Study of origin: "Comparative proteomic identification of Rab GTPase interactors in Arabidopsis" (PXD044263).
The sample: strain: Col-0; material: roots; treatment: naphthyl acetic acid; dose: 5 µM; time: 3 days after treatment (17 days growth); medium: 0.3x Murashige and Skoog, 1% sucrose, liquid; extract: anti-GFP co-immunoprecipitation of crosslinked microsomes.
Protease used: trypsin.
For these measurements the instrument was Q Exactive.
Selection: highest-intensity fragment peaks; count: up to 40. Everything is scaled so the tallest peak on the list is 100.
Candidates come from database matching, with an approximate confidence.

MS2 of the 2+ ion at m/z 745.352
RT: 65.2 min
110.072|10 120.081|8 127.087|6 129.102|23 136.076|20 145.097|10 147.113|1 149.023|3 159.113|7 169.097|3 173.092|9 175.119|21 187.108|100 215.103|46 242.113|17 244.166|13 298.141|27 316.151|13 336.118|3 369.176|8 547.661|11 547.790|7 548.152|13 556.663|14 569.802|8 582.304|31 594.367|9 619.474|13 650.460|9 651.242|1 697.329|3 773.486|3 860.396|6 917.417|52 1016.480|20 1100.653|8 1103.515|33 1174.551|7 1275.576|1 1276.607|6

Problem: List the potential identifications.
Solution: DVTASVGYDYMLR
How sure: 99%

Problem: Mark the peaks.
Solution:
- imm(Y), 136.076
- int TA-CO, 145.097
- int TA, 173.092
- y1, 175.119
- a2, 187.108
- b2, 215.103
- b3-H2O, 298.141
- b3, 316.151
- int GYD, 336.118
- b4-H2O, 369.176
- y4, 582.304
- y5, 697.329
- y6, 860.396
- y7, 917.417
- y8, 1016.480
- y9, 1103.515
- y10, 1174.551

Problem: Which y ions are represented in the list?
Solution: y1, y4, y5, y6, y7, y8, y9 and y10.

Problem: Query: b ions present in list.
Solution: b2 and b3.

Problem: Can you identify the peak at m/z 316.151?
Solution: The peak at m/z 316.151 is b3: the first 3 residues (DVT), charge 1+.

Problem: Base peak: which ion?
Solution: m/z 187.108: a2, the first 2 residues (DV), charge 1+, minus CO.